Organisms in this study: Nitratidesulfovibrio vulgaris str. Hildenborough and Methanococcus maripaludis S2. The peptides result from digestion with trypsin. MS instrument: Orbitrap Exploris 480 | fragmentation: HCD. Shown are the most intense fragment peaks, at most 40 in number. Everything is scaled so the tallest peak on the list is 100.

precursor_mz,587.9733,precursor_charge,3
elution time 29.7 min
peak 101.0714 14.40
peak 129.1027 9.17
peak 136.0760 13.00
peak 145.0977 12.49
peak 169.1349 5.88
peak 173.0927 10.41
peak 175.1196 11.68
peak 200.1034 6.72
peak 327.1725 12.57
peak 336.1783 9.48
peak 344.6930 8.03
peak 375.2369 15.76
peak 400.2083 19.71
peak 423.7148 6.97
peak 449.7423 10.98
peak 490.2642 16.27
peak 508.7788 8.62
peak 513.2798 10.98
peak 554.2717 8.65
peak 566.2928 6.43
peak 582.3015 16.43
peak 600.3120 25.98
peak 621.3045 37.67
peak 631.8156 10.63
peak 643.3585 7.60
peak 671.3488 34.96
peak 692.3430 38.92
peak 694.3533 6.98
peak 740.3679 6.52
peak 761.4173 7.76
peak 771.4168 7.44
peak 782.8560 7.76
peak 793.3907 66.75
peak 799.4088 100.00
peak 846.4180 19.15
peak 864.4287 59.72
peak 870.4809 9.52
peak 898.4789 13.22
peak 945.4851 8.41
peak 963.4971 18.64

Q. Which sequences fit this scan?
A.
1. ARADVSAQVATAMDSLR [99%]

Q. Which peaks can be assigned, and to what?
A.
175.1196: y1
375.2369: y3
490.2642: y4
621.3045: y5
692.3430: y6
793.3907: y7
864.4287: y8
963.4971: y9
513.2798: b5
600.3120: b6
671.3488: b7
336.1783: b7++
799.4088: b8
400.2083: b8++
898.4789: b9
449.7423: b9++
846.4180: y8-H2O
423.7148: y8-H2O++
945.4851: y9-H2O
327.1725: b7-H2O++
643.3585: a7
771.4168: a8
870.4809: a9
582.3015: p-NH3+++
145.0977: int AT-CO
173.0927: int AT
200.1034: int AQ
101.0714: imm Q